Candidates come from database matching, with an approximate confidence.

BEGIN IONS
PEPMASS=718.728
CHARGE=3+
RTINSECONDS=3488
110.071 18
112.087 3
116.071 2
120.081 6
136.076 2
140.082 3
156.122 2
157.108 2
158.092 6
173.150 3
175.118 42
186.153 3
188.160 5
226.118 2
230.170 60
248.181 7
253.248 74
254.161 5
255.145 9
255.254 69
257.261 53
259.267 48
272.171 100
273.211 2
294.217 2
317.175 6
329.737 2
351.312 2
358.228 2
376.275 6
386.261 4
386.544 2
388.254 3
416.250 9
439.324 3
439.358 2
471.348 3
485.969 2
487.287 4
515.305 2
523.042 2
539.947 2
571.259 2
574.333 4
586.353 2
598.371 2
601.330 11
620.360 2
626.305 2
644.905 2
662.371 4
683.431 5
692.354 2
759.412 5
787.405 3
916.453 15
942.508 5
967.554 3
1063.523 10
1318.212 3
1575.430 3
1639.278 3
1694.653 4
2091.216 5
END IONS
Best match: [+229.1629]-WANWEFHLK[+229.1629]PDPR
Confidence: very high, 99%
Mods: a TMT 6/10/11-plex tag on the N-terminus and a TMT 6/10/11-plex tag on K9 | Chemical formula: C97[13C]8H150N24[15N]2O23 | Matched intensity: 46% | Bond coverage: 8 of 12 | Source protein: Amine oxidase (KIW84_053182, A0A9D4WPS3) | Species: Pisum sativum | Measured neutral mass: 2153.162 Da | Order taken from the database: H7-D11
Fragment matches: 110.071 H immonium, 112.087 R-NH3 immonium, 120.081 F immonium, 157.108 y1-H2O, 158.092 y1-NH3, 175.118 y1, 230.170 cleaved tag, 254.161 y2-H2O, 255.145 y2-NH3, 272.171 y2, 388.254 a1, 416.250 b1, 487.287 b2, 601.330 b3, 683.431 LK[+229.1629]PD internal, 759.412 a4, 787.405 b4, 916.453 b5, 1063.523 b6

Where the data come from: Sample from Lathyrus oleraceus subsp. oleraceus. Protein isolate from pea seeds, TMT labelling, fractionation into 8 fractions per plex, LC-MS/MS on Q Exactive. Conditions of this sample: material: seed protein isolate. The sample was digested using trypsin. Analysis was carried out on Q Exactive.